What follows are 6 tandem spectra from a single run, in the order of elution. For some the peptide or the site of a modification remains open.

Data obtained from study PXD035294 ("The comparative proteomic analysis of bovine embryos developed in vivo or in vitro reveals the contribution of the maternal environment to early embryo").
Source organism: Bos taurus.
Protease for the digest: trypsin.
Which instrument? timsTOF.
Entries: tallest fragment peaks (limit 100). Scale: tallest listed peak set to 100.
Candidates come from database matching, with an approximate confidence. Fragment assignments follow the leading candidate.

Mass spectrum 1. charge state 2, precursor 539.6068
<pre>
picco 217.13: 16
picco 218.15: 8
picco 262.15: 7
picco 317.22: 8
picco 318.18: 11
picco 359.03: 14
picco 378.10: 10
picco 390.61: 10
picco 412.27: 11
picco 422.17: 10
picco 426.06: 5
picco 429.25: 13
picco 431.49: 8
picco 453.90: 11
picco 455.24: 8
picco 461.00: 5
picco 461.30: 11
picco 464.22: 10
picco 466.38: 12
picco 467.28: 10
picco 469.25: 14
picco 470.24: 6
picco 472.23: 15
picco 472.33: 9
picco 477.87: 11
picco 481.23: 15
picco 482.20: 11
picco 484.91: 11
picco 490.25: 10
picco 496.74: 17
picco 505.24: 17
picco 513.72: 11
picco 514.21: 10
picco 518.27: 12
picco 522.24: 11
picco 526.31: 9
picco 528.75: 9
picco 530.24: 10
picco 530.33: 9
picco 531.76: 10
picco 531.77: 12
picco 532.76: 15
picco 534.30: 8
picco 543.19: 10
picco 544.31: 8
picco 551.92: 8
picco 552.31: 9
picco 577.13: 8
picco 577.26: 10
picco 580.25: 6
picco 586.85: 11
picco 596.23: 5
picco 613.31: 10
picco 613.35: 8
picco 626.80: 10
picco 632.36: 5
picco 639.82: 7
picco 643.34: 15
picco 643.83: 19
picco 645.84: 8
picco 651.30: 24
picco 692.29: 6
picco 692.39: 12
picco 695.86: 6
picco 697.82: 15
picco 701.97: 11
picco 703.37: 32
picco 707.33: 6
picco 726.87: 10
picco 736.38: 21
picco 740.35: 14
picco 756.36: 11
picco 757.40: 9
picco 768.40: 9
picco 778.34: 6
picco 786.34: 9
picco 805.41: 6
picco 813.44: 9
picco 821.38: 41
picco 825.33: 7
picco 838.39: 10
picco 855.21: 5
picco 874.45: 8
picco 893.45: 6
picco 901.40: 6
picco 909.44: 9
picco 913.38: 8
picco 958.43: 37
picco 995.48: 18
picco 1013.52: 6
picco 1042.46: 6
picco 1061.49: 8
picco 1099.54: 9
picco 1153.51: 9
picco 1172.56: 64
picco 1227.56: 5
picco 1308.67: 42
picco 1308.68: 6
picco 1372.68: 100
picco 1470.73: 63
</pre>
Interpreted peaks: none
Hits: no reliable match

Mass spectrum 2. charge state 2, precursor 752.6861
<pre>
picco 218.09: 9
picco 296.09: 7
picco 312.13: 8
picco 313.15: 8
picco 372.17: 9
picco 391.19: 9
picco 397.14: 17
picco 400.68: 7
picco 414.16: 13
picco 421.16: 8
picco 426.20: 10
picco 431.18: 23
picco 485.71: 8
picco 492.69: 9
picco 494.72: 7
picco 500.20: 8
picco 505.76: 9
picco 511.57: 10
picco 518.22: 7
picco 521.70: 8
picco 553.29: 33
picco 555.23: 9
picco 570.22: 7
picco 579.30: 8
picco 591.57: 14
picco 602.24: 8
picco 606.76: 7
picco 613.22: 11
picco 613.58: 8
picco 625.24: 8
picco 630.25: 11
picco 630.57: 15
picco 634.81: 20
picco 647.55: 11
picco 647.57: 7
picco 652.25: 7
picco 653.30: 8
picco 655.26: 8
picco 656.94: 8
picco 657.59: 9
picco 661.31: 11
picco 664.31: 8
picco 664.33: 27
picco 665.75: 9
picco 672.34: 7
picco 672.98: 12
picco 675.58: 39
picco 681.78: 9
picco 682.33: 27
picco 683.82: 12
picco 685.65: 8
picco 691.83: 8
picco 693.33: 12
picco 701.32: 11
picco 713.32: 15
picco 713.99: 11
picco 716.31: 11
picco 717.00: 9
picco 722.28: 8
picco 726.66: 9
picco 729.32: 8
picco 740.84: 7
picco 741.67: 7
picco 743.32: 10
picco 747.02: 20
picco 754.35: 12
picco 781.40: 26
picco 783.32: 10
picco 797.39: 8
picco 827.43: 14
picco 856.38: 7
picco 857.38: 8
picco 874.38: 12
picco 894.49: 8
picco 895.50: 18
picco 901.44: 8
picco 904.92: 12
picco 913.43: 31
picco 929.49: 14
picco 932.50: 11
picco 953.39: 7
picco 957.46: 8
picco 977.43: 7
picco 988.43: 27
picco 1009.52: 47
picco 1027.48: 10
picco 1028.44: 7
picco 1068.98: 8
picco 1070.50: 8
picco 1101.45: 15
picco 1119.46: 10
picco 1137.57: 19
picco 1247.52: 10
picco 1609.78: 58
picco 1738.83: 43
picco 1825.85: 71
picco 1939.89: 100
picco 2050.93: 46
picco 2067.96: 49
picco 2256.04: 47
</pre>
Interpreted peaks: none
Hits: unassigned

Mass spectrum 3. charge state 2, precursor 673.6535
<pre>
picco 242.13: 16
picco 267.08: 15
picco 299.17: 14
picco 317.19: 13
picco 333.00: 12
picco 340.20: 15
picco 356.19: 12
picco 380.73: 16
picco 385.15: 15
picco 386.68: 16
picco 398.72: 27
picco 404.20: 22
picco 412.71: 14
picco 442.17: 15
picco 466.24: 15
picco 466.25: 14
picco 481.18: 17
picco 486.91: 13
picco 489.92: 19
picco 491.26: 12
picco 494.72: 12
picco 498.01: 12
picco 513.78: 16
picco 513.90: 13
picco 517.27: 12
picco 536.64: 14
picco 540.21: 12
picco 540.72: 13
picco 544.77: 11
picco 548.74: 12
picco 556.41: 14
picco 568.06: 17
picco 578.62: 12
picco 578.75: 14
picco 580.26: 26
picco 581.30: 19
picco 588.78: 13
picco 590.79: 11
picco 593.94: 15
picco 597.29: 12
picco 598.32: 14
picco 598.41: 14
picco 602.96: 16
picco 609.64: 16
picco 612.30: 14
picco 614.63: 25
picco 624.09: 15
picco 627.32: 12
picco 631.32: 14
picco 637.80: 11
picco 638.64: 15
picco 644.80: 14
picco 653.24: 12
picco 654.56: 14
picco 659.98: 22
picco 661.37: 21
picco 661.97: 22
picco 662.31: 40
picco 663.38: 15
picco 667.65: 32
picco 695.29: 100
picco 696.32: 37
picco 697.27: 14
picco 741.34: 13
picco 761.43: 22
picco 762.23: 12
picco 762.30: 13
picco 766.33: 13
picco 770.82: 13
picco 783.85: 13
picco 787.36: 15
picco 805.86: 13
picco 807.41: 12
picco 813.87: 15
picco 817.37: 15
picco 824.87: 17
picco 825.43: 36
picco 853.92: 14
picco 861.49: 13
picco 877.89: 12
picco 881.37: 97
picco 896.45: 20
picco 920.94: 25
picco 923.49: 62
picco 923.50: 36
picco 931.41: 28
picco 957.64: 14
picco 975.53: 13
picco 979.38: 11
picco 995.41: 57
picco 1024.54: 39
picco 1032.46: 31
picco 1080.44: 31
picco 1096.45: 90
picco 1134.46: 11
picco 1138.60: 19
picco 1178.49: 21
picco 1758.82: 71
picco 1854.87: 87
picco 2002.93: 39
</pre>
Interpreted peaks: none
Hits: not identified

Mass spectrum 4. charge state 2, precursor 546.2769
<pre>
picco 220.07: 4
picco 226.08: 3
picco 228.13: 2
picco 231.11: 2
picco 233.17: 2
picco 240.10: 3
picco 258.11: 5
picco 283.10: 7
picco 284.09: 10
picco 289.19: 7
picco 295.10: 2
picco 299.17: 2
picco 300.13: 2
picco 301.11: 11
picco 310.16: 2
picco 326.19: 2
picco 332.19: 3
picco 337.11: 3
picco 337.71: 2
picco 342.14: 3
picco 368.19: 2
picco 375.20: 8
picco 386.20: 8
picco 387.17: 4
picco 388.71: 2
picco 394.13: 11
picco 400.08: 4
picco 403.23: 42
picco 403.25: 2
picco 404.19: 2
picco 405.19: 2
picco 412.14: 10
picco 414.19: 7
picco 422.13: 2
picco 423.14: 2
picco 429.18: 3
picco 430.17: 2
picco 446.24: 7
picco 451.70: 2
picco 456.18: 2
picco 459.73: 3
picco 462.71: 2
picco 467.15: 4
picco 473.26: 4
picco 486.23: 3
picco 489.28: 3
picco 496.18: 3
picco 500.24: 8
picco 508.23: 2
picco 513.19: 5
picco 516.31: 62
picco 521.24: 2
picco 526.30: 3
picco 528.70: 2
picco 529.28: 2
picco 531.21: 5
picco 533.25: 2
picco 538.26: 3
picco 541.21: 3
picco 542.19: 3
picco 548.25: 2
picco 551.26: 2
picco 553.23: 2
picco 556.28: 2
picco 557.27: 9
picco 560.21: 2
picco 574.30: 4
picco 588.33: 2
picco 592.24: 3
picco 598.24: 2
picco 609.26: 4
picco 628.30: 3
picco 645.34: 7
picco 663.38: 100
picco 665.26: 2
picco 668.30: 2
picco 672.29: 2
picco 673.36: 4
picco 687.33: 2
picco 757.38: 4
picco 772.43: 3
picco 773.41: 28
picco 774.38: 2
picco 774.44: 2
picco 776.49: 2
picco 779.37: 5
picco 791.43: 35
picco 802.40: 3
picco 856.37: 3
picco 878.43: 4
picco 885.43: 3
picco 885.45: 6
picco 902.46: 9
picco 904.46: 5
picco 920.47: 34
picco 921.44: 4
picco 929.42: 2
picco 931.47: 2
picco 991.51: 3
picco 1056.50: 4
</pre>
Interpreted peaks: none
Hits: no confident match

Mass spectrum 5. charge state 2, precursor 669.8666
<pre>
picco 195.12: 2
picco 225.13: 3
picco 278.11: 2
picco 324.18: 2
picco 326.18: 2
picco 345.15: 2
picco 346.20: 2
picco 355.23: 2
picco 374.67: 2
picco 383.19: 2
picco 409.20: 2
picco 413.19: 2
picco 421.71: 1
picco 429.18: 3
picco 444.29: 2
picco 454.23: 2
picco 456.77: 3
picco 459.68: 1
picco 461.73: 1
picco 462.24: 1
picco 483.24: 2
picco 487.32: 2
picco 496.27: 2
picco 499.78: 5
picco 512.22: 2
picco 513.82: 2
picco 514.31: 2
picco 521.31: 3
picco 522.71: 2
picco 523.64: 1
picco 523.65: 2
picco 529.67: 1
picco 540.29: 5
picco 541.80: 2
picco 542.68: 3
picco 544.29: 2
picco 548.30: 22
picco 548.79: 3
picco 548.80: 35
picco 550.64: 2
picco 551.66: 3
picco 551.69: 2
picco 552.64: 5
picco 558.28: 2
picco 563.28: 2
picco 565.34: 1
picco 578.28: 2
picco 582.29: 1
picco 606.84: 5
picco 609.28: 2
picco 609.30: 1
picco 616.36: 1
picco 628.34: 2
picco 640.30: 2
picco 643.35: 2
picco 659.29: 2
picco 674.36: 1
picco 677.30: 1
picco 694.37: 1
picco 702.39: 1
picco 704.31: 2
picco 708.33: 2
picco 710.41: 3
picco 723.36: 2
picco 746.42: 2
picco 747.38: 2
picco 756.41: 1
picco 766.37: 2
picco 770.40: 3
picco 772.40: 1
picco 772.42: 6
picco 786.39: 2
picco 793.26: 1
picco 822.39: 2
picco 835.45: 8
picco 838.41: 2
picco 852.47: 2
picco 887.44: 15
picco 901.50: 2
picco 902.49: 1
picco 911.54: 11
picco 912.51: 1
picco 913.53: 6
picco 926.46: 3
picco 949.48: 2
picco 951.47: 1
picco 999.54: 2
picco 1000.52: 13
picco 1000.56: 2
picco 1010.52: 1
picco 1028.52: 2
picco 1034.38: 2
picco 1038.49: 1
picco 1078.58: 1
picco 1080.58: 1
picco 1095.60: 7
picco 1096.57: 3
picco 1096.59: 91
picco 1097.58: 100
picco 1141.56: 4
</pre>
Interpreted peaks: none
Hits: not identified

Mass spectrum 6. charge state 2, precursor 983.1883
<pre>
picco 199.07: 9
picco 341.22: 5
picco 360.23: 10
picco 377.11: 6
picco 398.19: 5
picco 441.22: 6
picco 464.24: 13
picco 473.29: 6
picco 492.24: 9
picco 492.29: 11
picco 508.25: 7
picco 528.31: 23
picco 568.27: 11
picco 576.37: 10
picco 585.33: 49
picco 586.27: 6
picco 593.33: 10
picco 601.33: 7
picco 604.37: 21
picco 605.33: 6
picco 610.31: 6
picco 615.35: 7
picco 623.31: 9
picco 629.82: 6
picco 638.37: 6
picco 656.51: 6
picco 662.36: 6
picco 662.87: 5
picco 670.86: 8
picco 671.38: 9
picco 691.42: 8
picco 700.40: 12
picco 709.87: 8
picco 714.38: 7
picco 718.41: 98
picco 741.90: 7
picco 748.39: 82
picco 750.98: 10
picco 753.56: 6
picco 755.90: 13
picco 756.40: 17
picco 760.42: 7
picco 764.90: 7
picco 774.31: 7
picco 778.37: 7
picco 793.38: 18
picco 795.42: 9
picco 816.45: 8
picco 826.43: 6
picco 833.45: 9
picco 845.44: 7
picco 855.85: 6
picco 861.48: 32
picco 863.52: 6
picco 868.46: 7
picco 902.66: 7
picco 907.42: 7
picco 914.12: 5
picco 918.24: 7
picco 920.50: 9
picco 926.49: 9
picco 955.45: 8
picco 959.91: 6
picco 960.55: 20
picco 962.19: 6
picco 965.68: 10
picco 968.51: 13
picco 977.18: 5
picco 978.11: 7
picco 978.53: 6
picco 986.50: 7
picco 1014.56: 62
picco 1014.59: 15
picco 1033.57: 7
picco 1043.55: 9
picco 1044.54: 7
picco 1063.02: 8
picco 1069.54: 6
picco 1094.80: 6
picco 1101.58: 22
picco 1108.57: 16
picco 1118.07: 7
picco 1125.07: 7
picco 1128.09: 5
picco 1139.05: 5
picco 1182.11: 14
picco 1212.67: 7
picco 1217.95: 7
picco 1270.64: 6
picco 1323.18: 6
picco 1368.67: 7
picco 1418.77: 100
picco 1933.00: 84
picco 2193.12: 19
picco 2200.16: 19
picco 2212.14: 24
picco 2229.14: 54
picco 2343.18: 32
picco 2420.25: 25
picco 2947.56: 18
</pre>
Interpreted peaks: none
Hits: not identified